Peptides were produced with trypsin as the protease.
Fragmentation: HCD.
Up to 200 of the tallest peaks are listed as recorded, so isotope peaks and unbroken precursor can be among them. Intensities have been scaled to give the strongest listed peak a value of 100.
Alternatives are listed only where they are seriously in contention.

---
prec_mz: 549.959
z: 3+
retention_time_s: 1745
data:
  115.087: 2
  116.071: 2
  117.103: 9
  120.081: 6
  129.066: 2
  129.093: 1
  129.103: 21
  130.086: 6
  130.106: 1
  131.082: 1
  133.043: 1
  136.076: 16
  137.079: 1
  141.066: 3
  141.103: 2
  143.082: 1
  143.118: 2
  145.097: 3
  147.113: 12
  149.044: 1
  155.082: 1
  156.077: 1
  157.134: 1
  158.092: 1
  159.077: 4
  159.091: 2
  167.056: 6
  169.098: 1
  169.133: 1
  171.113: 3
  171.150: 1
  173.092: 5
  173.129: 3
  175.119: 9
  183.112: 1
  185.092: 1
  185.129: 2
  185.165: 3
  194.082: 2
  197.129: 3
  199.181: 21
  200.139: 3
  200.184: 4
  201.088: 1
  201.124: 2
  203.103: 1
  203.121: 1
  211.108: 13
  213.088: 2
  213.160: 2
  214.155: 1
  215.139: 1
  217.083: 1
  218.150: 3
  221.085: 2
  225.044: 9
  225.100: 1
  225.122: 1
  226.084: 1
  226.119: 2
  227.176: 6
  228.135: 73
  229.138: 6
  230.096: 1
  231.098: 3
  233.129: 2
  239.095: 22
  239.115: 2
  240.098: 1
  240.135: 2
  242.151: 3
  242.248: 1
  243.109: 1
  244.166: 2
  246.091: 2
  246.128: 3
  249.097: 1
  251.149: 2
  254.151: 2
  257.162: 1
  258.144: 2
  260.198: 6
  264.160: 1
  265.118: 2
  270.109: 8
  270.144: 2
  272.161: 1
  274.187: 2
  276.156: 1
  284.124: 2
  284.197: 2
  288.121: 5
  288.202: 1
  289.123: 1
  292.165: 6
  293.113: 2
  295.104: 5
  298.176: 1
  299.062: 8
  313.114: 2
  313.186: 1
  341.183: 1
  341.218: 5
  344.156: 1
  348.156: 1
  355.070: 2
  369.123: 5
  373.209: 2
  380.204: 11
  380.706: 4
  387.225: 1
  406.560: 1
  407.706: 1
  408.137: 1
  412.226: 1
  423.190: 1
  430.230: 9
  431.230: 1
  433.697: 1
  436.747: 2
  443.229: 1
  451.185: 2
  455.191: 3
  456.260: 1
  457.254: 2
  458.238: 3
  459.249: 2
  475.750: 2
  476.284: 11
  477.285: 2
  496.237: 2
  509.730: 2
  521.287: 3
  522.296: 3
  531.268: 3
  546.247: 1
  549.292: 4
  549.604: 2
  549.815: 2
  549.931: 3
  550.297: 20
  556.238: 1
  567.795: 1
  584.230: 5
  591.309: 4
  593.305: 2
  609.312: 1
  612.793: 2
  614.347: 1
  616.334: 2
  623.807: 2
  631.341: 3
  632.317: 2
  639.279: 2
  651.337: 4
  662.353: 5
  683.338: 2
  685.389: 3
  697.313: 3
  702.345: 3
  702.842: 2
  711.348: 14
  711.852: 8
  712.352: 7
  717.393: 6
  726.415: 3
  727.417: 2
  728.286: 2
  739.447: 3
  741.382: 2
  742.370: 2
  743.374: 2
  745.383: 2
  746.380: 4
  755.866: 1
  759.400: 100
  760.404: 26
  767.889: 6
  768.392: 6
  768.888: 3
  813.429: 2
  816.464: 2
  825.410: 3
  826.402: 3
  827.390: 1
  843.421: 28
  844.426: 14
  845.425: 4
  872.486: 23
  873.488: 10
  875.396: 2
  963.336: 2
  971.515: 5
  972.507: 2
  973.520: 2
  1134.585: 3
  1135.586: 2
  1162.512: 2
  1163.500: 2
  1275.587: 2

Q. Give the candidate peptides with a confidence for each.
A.
#1 ILGTEYKPDNQEIK (0.99)

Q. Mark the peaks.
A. y7 = 843.421, y1-H2O = 129.103, a2 = 199.181, Y immonium = 136.076, y7 isotope = 844.426, y12 2+ = 711.348, y1 = 147.113, internal GTE-H2O = 270.109, y12 2+ isotope = 711.852, y12 2+ 2nd isotope = 712.352, y1-NH3 = 130.086, y13 2+ = 767.889, y13 2+ isotope = 768.392, y2 = 260.198, b2 = 227.176, internal PDNQE = 584.230, y8 = 971.515, internal GTE = 288.121, y7 2nd isotope = 845.425, y6 = 746.380, a2 isotope = 200.184, y9 = 1134.585, y5 = 631.341, internal PDNQ = 455.191, y12-H2O 2+ = 702.345, y7-H2O = 825.410, y7-NH3 = 826.402, internal PDNQEI = 697.313, y13 2+ 2nd isotope = 768.888, b13-H2O 2+ = 742.370, b3 = 284.197, y12-H2O 2+ isotope = 702.842, y10 2+ = 632.317, internal GTEY = 451.185, internal LGT-H2O = 254.151, y9 isotope = 1135.586, y10-NH3 2+ = 623.807, y9 2+ = 567.795, internal LGT = 272.161, internal GTE isotope = 289.123, Y immonium isotope = 137.079, internal KPD = 341.183, y1-H2O isotope = 130.106

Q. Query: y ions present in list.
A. y1, y2, y5, y6, y7, y8, y9, y10, y12 and y13.

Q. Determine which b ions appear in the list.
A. b2 and b3.

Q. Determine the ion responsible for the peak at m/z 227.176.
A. For m/z 227.176, the assignment is b2: the first 2 residues (IL), charge 1+.

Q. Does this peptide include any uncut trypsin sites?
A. No missed sites.